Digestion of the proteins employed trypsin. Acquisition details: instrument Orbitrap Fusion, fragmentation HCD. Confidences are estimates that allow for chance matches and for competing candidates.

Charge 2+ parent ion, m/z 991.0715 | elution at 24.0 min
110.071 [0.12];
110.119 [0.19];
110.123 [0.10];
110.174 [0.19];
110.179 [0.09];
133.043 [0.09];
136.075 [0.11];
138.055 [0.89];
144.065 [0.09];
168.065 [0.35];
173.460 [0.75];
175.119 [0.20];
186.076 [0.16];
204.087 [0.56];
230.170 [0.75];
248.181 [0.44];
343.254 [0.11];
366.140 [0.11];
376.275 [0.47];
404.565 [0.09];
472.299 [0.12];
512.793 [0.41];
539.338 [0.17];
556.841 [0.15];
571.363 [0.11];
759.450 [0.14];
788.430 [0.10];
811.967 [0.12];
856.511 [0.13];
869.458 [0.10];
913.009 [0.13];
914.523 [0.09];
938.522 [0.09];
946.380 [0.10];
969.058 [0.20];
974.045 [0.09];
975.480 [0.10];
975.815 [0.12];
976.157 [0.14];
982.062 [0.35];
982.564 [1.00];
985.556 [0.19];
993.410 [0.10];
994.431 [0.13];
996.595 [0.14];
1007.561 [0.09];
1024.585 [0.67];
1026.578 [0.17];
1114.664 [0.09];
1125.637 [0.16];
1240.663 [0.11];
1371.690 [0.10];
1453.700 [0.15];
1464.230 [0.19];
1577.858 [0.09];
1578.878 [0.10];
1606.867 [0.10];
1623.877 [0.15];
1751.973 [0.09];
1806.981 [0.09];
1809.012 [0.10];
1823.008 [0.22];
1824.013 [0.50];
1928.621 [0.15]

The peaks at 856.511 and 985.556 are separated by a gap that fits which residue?
The two peaks differ by 129.045; this matches glutamate (E), residue mass 129.043.

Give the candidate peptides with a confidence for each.
1) [TMT6plex]-ELIRDEGVTSLYK[TMT6plex] [secure]

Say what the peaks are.
982.56 is p-NH3²⁺ | 230.17 is intact tag | 376.28 is y(1) | 512.79 is b(7)-H2O²⁺ | 982.06 is p-H2O²⁺ | 985.56 is b(6) | 539.34 is y(2) | 1125.64 is y(8) | 996.60 is y(7) | 856.51 is b(5) | 811.97 is y(12)²⁺ | 472.30 is b(2) | 1240.66 is y(9) | 136.08 is imm Y

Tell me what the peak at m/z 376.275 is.
Peak m/z 376.275 -> y(1): the last residue (K), charge 1+.